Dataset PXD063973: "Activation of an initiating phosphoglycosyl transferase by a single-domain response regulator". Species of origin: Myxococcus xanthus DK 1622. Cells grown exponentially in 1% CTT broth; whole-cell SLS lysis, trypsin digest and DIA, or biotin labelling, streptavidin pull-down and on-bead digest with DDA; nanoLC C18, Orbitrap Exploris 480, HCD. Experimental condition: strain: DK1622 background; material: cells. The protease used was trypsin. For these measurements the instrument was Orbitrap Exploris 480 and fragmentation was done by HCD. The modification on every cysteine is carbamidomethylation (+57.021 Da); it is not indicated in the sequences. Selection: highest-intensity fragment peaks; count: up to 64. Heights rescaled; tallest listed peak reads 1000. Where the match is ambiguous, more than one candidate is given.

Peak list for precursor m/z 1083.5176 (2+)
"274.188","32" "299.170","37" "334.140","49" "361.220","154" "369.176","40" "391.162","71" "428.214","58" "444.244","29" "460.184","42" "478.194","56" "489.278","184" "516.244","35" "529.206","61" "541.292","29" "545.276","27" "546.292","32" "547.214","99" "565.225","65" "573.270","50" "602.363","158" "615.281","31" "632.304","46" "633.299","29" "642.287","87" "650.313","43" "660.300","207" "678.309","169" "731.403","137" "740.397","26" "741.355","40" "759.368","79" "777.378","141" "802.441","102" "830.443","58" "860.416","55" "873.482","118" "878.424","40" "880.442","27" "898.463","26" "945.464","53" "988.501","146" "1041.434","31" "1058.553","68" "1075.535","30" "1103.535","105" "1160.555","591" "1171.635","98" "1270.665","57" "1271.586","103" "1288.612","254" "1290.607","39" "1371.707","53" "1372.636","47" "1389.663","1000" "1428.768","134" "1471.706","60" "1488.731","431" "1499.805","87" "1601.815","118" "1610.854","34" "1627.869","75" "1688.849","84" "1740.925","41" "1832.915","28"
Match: DAFGSSLVTQGDDAAEIQSVR (confidence 50%); else DAFGSSLVTQGDDAAELQSVR (confidence 50%)
Neutral mass: 2165.021 Da
Ions assigned for the leading candidate:
274.188  y2+
361.220  y3+
489.278  y4+
602.363  y5+
731.403  y6+
802.441  y7+
873.482  y8+
988.501  y9+
1103.535  y10+
1160.555  y11+
1288.612  y12+
1389.663  y13+
1488.731  y14+
1601.815  y15+
1688.849  y16+
1832.915  y18+
334.140  b3+
391.162  b4+
478.194  b5+
565.225  b6+
678.309  b7+
777.378  b8+
878.424  b9+
1271.586  y12-NH3+
1372.636  y13-NH3+
1471.706  y14-NH3+
460.184  b5-H2O+
547.214  b6-H2O+
660.300  b7-H2O+
759.368  b8-H2O+
860.416  b9-H2O+
650.313  a7+